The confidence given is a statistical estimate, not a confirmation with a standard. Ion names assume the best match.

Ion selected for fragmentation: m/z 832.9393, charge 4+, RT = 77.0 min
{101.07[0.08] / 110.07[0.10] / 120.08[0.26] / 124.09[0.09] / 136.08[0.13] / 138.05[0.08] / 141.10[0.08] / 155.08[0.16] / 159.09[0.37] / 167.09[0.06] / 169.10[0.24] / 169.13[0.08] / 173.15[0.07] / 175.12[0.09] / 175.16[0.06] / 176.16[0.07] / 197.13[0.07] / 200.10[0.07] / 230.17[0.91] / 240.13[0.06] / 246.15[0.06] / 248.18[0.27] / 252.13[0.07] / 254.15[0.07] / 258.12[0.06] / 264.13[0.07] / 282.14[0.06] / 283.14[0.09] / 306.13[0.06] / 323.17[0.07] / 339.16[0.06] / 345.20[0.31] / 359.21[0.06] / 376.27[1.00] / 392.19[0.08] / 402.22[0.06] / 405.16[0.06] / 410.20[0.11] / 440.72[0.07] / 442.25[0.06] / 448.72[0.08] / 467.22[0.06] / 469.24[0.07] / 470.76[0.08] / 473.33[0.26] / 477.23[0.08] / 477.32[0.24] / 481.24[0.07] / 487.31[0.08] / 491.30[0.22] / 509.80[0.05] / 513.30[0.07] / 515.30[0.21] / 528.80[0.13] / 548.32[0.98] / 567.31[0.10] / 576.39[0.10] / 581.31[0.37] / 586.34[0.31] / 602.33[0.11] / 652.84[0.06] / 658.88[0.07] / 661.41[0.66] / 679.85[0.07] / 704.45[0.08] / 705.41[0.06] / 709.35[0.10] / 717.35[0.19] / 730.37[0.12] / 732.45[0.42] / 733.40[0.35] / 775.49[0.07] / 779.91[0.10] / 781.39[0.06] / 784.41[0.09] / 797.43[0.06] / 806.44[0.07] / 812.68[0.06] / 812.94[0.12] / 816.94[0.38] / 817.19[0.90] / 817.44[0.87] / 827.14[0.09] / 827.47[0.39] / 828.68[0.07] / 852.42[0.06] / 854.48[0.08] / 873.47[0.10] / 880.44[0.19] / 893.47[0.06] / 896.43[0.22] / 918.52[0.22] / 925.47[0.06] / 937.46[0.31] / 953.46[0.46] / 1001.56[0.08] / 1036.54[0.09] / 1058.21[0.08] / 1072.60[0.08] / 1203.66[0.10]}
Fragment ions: {"imm(Q)": 101.07, "imm(H)": 110.07, "imm(F)": 120.08, "imm(Y)": 136.08, "intact tag": 230.17, "b1": 359.21, "y1": 376.27, "y2": 477.32, "y7 2+": 528.80, "y3": 576.39, "b6 2+": 581.31, "y8 2+": 602.33, "y9 2+": 658.88, "y4": 704.45, "y5": 775.49, "y11 2+": 797.43, "p-CH4SO 4+": 816.94, "p-CH4SO 4+ isotope": 817.19, "p-CH4SO 4+ 2nd isotope": 817.44, "p-NH3 4+": 828.68, "b12 2+": 925.47, "y8": 1203.66}
Match: [+229.1629]-EENK[+229.1629]SDM[+15.9949]NTVLNYIFSH[+57.0215]AQVTK[+229.1629]
ID confidence: moderate
Precursor neutral mass: 3327.728 Da

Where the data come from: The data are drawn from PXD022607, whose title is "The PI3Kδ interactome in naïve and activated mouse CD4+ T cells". The sample was prepared from Mus musculus. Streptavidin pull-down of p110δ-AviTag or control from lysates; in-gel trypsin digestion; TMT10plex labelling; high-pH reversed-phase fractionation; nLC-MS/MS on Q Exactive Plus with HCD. Conditions of this sample: material: CD4+ T cell blasts; extract: streptavidin affinity purification; mixed: p110δ-AviTag vs control pull-down, unstimulated vs TCR-stimulated. Proteolysis: trypsin. Mass spectrometer Q Exactive Plus, fragmentation HCD.